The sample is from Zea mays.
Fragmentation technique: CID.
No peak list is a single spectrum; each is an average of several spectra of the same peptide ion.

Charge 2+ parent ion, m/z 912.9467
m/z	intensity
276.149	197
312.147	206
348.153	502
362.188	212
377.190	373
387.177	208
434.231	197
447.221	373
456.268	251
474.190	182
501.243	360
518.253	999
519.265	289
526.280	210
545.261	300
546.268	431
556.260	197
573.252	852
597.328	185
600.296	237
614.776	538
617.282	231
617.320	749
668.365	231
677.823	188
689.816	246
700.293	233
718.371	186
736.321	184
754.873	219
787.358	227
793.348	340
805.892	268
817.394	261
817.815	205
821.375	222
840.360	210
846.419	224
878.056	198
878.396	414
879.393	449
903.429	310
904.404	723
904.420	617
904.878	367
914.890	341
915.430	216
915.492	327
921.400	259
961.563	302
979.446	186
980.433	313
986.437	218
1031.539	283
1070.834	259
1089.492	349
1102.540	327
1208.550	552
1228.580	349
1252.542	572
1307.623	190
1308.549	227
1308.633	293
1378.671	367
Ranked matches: {"FAEVAVTQTGSLDETEK": "99%"}
Theoretical neutral mass: 1823.8789 Da
Intensity explained: 39%
Cleavages seen: 10 of 16
Residues the ladder does not order: F1-E3, S11-E14, E16-K17
Peaks accounted for:
276.149	197	y2
312.147	206	none
348.153	502	b3
362.188	212	none
377.190	373	y3
387.177	208	none
434.231	197	none
447.221	373	b4
456.268	251	none
474.190	182	none
501.243	360	none
518.253	999	b5
519.265	289	b5 isotope
526.280	210	none
545.261	300	y10-H2O 2+
546.268	431	none
556.260	197	none
573.252	852	none
597.328	185	none
600.296	237	none
614.776	538	none
617.282	231	none
617.320	749	b6
668.365	231	none
677.823	188	none
689.816	246	y13 2+
700.293	233	none
718.371	186	b7
736.321	184	none
754.873	219	none
787.358	227	none
793.348	340	none
805.892	268	none
817.394	261	none
817.815	205	none
821.375	222	y7
840.360	210	none
846.419	224	b8
878.056	198	none
878.396	414	y8
879.393	449	y8 isotope
903.429	310	none
904.404	723	none
904.420	617	precursor-NH3 2+
904.878	367	none
914.890	341	none
915.430	216	none
915.492	327	none
921.400	259	none
961.563	302	none
979.446	186	y9
980.433	313	none
986.437	218	none
1031.539	283	none
1070.834	259	none
1089.492	349	y10-H2O
1102.540	327	none
1208.550	552	y11
1228.580	349	none
1252.542	572	none
1307.623	190	y12
1308.549	227	none
1308.633	293	y12 isotope
1378.671	367	y13